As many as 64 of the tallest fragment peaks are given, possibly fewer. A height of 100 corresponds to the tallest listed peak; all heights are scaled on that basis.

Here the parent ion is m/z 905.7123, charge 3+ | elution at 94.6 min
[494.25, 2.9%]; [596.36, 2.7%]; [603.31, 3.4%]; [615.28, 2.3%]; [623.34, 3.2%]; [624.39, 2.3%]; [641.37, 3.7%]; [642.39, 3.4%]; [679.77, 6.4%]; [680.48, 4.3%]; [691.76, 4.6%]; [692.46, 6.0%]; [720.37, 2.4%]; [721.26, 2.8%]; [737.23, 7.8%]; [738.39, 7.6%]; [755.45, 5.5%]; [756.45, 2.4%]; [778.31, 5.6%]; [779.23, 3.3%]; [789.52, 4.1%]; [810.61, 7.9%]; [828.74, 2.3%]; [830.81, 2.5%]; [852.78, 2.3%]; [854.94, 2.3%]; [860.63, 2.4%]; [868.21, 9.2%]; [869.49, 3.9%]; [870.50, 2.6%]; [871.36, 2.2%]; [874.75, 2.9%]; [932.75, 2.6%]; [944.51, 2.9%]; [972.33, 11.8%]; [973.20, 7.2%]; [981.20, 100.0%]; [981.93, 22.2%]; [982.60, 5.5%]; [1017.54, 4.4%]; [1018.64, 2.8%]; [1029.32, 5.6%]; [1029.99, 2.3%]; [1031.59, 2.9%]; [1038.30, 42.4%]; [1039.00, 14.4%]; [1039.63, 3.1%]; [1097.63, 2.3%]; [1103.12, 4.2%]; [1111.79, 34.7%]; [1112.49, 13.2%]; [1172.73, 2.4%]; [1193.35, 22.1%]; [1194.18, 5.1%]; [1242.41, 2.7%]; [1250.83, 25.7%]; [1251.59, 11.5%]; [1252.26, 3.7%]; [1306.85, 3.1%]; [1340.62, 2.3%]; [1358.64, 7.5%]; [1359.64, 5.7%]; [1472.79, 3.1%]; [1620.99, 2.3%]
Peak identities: 789.52 y6 | 1017.54 y8 | 1358.64 y11 | 1472.79 y12 | 810.61 y13++ | 868.21 y14++ | 981.20 y16++ | 1038.30 y17++ | 1111.79 y18++ | 1193.35 y19++ | 1250.83 y20++ | 494.25 b4 | 641.37 b5 | 755.45 b6 | 623.34 b5-H2O | 972.33 y16-H2O++ or y16-NH3++ | 756.45 b6 isotope | 1018.64 y8 isotope | 1359.64 y11 isotope
Top hit: NTDYFNPEDFNPEDLDFEDNHK (secure)
Chemical formula: C119H159N29O45
Calculated monoisotopic mass: 2714.1045 Da
Cleavages seen: 11 of 21
Protein: Uncharacterized protein (mhp326, Q600X7)
Taxon: Mesomycoplasma hyopneumoniae
Residues whose order the peaks leave open: N1-T2, P7-E8, P12-D14, L15-D16, F17-K22

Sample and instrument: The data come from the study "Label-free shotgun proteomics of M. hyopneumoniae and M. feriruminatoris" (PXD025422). Species listed for the study: Mesomycoplasma hyopneumoniae 232 and Mycoplasma feriruminatoris. The sample: strain: 232; material: cells; medium: Hayflick medium without glucose with 0.5% sodium pyruvate; time: 48 h growth. enzyme=trypsin. The instrument was LTQ Orbitrap Velos, and the fragmentation method was CID. Low-resolution MS/MS; allow 0.5 m/z on fragment masses.